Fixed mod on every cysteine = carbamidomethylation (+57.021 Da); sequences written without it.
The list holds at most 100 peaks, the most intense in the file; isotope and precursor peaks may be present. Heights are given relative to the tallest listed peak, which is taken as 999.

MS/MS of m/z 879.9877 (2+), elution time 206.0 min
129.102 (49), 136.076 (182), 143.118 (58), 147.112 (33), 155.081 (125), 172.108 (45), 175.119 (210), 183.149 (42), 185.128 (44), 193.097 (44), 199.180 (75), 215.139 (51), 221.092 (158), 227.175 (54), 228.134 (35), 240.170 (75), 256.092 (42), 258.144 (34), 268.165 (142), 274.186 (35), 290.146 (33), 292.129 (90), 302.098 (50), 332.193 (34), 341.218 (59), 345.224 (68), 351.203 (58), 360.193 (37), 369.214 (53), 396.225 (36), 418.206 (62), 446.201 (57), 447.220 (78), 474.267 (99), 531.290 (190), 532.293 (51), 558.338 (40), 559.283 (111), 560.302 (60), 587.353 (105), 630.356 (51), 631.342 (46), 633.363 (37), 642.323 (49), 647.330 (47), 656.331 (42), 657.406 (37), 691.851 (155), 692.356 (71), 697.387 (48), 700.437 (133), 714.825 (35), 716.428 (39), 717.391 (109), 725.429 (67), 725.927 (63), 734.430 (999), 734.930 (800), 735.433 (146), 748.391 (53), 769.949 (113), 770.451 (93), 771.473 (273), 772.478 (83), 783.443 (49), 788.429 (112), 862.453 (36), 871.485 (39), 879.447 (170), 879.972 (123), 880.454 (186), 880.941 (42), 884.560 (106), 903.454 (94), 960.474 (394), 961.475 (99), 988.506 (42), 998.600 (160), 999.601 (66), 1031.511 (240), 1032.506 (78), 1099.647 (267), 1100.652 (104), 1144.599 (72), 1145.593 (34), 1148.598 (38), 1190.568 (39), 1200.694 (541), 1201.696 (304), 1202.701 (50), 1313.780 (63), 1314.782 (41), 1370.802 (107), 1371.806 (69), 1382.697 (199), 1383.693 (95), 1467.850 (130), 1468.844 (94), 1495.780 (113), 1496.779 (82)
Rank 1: YGAPGITTNLALLEAVR
ID confidence: almost certain
Close rivals: nothing close
Formula: C79H131N21O24
Monoisotopic mass: 1757.9676 Da
Mass error: -3.8 ppm
Explained intensity: 64%
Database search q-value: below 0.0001
Measured neutral mass: 1757.961 Da
Residues whose order the peaks leave open: Y1-G2
Peak labels: y1 +R = 175.119 | y2 +V = 274.186 | y3 +A = 345.224 | y4 +E = 474.267 | y5 +L = 587.353 | y6 +L = 700.437 | y7 +A = 771.473 | y8 +L = 884.560 | y9 +N = 998.600 | y10 +T = 1099.647 | y11 +T = 1200.694 | y12 +I = 1313.780 | y13 +G = 1370.802 | y14 +P = 1467.850 | y14^2+ = 734.430 | y15^2+ +A = 769.949 | b2 +YG = 221.092 | b3 +A = 292.129 | b5 +PG = 446.201 | b6 +I = 559.283 | b10 = 988.506 | y14-H2O^2+ = 725.429 | b7-H2O = 642.323 | a2 = 193.097 | a5 = 418.206 | a6 = 531.290 | parent-NH3^2+ = 871.485 | internal PG = 155.081 | internal LA = 185.128 | internal LL-CO = 199.180 | internal IT = 215.139 | internal LL = 227.175 | internal NL = 228.134 | internal PGI = 268.165 | internal PGIT = 369.214 | imm. Y = 136.076 | a6 iso1 = 532.293 | y14-H2O^2+ iso1 = 725.927 | y14^2+ iso1 = 734.930 | y14^2+ iso2 = 735.433 | y15^2+ iso1 = 770.451 | y7 iso1 = 772.478 | y9 iso1 = 999.601 | y10 iso1 = 1100.652 | y11 iso1 = 1201.696 | y11 iso2 = 1202.701 | y12 iso1 = 1314.782 | y13 iso1 = 1371.806 | y14 iso1 = 1468.844

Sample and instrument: Digest: trypsin. Fragmentation by HCD; spectra measured on Q Exactive.